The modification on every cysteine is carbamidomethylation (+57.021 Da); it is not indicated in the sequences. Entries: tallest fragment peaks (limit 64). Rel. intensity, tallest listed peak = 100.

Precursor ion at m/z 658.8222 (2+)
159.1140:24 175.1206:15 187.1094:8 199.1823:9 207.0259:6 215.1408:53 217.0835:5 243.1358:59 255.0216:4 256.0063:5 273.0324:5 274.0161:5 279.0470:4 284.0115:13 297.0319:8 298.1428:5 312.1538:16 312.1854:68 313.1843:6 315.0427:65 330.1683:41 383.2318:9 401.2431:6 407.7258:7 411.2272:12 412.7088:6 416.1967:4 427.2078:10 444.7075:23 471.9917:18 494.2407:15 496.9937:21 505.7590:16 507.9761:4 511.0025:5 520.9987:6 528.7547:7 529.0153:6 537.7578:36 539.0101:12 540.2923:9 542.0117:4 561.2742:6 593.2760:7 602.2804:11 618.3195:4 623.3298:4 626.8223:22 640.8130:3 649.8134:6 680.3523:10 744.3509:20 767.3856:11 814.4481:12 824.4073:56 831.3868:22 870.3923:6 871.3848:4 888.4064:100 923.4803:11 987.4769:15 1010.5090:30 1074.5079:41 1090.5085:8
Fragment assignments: 159.1140 int. SV-CO, 175.1206 y1, 187.1094 int. SV, 215.1408 a2, 217.0835 int. ES, 243.1358 b2, 312.1538 b3-H2O, 330.1683 b3, 411.2272 b4-H2O, 412.7088 y8-CH4SO²⁺, 416.1967 y7²⁺, 427.2078 y3, 444.7075 y8²⁺, 494.2407 y9²⁺, 505.7590 y10-CH4SO²⁺, 528.7547 y10-H2O²⁺, 537.7578 y10²⁺, 540.2923 y4, 593.2760 y11-H2O²⁺, 602.2804 y11²⁺, 623.3298 y5-CH4SO, 626.8223 precursor-CH4SO²⁺, 649.8134 precursor-H2O²⁺, 680.3523 y6-CH4SO, 744.3509 y6, 767.3856 y7-CH4SO, 824.4073 y8-CH4SO, 831.3868 y7, 870.3923 y8-H2O, 871.3848 y8-NH3, 888.4064 y8, 923.4803 y9-CH4SO, 987.4769 y9, 1010.5090 y10-CH4SO, 1074.5079 y10
Leading candidate: LESVGSGM[+15.9949]LDHR (99%)
Molecular formula: C53H89N17O20S
Error: +8.2 ppm
Matched intensity: 69%
From protein: Amyloid-beta A4 precursor protein-binding family A member 2 (APBA2, Q99767)
Residues: 6-17
Protein's organism: Homo sapiens
Precursor neutral mass: 1315.630 Da

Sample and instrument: Source species: Homo sapiens. The protein sample was treated with trypsin for digestion. MS/MS fragmentation: HCD.